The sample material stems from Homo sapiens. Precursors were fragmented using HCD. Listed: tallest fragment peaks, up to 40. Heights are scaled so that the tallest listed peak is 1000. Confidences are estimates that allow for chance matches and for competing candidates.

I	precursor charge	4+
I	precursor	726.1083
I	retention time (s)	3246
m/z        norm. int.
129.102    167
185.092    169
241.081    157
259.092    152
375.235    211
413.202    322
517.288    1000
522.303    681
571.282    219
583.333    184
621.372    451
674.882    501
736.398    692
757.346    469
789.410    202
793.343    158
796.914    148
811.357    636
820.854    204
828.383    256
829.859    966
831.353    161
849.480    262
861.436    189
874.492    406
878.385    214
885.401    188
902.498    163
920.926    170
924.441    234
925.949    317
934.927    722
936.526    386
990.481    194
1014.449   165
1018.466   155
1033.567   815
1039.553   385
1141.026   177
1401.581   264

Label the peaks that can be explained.
y3 +LSR = 375.235, y4 +F = 522.303, y5 +V = 621.372, y6 +D = 736.398, y7 +L = 849.480, y9 +PS = 1033.567, y9^2+ = 517.288, b5 = 571.282, b7 +GE = 757.346, b8 +A = 828.383, b9 +G = 885.401, b10 +E = 1014.449, b13 +EEE = 1401.581, b15^2+ +KE = 829.859, b16^2+ +P = 878.385, b17^2+ +L = 934.927, b21^2+ = 1141.026, b8-NH3 = 811.357, b15-H2O^2+ = 820.854, b19-NH3^2+ = 1018.466, int(PS) = 185.092, int(EE-H2O) = 241.081, int(EE) = 259.092, int(PSLD) = 413.202

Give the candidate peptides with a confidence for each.
1. RGLEDGEAGEEEEKEPLPSLDVFLSR (confident, 99%)

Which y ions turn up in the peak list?
y3, y4, y5, y6, y7 and y9.

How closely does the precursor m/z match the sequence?
The deviation from the calculated m/z of 726.1083 is 0.0 ppm.

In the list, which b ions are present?
b5, b7, b8, b9, b10, b13, b15, b16, b17 and b21.